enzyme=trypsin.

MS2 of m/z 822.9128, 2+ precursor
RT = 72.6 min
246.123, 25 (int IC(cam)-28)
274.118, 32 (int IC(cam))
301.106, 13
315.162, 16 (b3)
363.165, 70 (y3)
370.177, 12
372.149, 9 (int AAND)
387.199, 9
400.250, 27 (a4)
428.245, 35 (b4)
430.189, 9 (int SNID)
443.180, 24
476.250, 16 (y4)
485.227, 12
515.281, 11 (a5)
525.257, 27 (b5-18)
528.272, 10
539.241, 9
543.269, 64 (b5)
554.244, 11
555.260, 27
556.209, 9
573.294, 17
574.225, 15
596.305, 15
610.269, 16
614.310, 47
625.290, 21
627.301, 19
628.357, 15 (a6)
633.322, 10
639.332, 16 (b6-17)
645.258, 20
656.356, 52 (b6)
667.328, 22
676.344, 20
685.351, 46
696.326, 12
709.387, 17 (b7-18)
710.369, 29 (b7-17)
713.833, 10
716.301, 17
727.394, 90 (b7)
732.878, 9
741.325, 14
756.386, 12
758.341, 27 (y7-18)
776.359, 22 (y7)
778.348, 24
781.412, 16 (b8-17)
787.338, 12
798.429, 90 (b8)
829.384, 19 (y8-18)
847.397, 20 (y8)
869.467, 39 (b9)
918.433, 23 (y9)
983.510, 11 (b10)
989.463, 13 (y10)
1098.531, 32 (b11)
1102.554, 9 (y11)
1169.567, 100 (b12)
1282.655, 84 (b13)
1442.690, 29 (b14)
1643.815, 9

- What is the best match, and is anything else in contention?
  ISNIDLAAANDAIC(cam)IA (99%)

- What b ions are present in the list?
  b3, b4, b5, b6, b7, b8, b9, b10, b11, b12, b13 and b14.

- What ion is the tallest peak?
  The peak at m/z 1169.567 is the ion b12, which here means the first 12 residues (ISNIDLAAANDA), charge 1+.